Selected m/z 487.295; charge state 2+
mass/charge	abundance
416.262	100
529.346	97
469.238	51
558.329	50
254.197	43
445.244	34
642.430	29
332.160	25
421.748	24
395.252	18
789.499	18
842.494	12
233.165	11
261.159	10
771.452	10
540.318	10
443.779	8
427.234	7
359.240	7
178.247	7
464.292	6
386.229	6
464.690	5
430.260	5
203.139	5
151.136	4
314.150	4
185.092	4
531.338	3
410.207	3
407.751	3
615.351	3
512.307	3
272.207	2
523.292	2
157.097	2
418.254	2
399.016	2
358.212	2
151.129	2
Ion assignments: 203.14 y(2) +AL | 359.24 y(3) +R | 416.26 y(4) +G | 529.35 y(5) +L | 642.43 y(6) +L | 789.50 y(7) +F | 395.25 y(7) 2+ | 443.78 y(8) 2+ +P | 185.09 b(2) +SP | 332.16 b(3) +F | 445.24 b(4) +L | 558.33 b(5) +L | 615.35 b(6) +G | 771.45 b(7) +R | 386.23 b(7) 2+ | 842.49 b(8) +A | 421.75 b(8) 2+ | 314.15 b(3)-H2O | 427.23 b(4)-H2O | 540.32 b(5)-H2O | 157.10 a(2) | 233.17 internal FL-CO | 261.16 internal FL | 358.21 internal PFL
Best hit: SPFLLGRAL [confident, 99%]
PTMs: none | Formula: C46H76N12O11 | Calculated monoisotopic mass: 972.5757 Da | Backbone bonds with an ion: 8 of 8 | Taxon: Homo sapiens | Measured neutral mass: 972.575 Da

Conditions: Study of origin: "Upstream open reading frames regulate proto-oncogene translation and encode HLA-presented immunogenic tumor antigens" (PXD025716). Sample source (organism): Homo sapiens. Experimental condition: material: CD34-enriched hematopoietic progenitor cells from mobilized blood; clinical group: benign (no hematological malignancy); extract: HLA class I peptides (W6/32 immunoaffinity); method: nano-LC-MS/MS, Orbitrap Fusion Lumos, CID, positive. Which protease was used? None; the peptides were measured undigested. Acquired with CID fragmentation.